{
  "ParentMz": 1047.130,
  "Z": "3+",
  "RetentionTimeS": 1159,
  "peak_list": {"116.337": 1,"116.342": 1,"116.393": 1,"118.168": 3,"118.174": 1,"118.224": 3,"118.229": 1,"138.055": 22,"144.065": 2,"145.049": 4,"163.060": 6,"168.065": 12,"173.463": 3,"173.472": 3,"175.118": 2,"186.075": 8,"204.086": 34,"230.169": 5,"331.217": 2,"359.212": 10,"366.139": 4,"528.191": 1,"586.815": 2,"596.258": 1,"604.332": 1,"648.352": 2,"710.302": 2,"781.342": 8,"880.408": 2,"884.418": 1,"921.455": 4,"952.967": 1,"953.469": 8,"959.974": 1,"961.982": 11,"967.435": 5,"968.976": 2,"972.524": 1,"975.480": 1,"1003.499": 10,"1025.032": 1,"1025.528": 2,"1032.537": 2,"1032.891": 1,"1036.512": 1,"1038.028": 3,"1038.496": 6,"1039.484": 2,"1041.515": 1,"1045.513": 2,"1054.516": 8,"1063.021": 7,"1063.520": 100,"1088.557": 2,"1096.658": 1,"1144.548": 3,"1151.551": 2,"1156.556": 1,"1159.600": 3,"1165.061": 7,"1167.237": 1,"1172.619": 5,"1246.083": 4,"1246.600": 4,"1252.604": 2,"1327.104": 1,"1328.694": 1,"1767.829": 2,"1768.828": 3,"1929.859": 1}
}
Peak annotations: [(138.055, "ox HexNAc fragment"), (144.065, "ox HexNAc fragment"), (168.065, "ox HexNAc-2H2O"), (175.118, "y1"), (186.075, "ox HexNAc-H2O"), (204.086, "ox HexNAc"), (230.169, "tag ion"), (331.217, "a1"), (359.212, "b1"), (366.139, "ox HexHexNAc"), (528.191, "ox Hex2HexNAc"), (596.258, "y4"), (710.302, "y5"), (781.342, "y6"), (880.408, "y7"), (961.982, "Y0^2+"), (967.435, "y8"), (1063.520, "Y1^2+"), (1151.551, "y10"), (1165.061, "Y2^2+"), (1246.083, "Y3^2+"), (1252.604, "y11"), (1327.104, "Y4^2+")]
Candidate: [TMT6plex]-EPN[Glycan:HexNAc2Hex5]TTLASVANC[Carbamidomethyl]NFR 90%
Elemental formula: C124[13C]4H208N25[15N]O62S
Calculated monoisotopic mass: 3138.3748 Da
Explained intensity: 66%
Bonds covered: 9 of 14
Species: Chaetomium thermophilum
Measured neutral mass: 3138.368 Da
Stretches of unproven order: P2-T4, L6-A7, C12-F14

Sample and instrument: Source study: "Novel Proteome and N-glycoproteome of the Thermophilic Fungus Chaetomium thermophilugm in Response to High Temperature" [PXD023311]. Sample organism: Thermochaetoides thermophila. Proteolysis: trypsin. Instrument: Q Exactive Plus, HCD.